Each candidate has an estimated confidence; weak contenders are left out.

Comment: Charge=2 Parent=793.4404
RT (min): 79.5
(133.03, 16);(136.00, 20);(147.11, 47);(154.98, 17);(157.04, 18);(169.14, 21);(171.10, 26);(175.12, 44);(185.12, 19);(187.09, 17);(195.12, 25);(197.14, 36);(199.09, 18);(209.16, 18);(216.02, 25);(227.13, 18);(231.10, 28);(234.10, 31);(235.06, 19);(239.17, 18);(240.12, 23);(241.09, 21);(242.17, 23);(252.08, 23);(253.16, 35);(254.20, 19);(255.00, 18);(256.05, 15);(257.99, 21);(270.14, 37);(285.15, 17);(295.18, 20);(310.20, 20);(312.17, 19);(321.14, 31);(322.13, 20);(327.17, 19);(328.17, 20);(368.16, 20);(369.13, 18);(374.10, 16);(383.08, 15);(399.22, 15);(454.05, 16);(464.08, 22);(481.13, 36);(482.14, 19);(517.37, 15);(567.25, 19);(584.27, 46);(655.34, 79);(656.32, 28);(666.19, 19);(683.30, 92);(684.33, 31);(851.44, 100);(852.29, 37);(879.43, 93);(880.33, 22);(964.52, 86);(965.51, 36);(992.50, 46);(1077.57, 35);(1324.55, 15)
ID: LREANVPVILC(+57.02)SSK
Conf.: 99%
Molecular formula: C68H120N20O21S; Calculated mass: 1584.8658 Da; Share of listed intensity explained: 41%; Cleavages seen: 10 of 13; Taxon: Escherichia coli; Precursor neutral mass: 1584.866 Da
Annotated peaks: y_1 = 147.11, y_2-H2O = 216.02, y_2 = 234.10, a_2 = 242.17, b_2-H2O = 252.08, b_2-NH3 = 253.16, b_2 = 270.14, y_3 = 321.14, b_3 = 399.22, y_4-NH3 = 464.08, y_4 = 481.13, b_5-NH3 = 567.25, b_5 = 584.27, a_6 = 655.34, b_6 = 683.30, b_6 iso1 = 684.33, b_8 = 879.43, b_8 iso1 = 880.33, b_9 = 992.50

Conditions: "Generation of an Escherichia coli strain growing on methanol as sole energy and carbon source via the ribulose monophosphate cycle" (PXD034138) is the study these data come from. The sample is from Escherichia coli. Sample details: material: cells. Proteins were subjected to digestion with trypsin. The spectra were recorded on Orbitrap Fusion Lumos. The fragment scans are low resolution (about ±0.5 m/z).